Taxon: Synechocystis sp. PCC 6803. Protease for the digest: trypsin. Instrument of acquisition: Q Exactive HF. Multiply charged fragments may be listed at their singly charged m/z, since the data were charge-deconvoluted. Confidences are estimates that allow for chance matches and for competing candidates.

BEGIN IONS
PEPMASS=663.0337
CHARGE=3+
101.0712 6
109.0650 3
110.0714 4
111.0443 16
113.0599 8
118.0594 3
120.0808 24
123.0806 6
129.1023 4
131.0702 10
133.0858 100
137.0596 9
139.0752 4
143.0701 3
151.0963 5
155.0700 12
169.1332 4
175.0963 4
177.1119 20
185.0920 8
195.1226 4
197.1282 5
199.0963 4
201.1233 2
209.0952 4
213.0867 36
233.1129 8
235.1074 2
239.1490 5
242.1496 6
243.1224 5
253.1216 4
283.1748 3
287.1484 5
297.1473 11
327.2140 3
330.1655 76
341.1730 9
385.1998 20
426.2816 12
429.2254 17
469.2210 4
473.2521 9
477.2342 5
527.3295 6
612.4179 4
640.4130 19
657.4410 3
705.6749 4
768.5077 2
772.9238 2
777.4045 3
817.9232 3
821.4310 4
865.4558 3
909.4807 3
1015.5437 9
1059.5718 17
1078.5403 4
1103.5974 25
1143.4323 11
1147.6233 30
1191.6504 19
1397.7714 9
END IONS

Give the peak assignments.
immonium Q: 101.07
immonium F: 120.08
y2: 233.11
b3: 327.21
y3: 330.17
b4: 426.28
y4: 477.23
b5: 527.33
a6: 612.42
b6: 640.41
b7: 768.51
b13: 1397.77

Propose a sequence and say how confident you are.
RAVVTLKEGDSIQLFPDV (very high)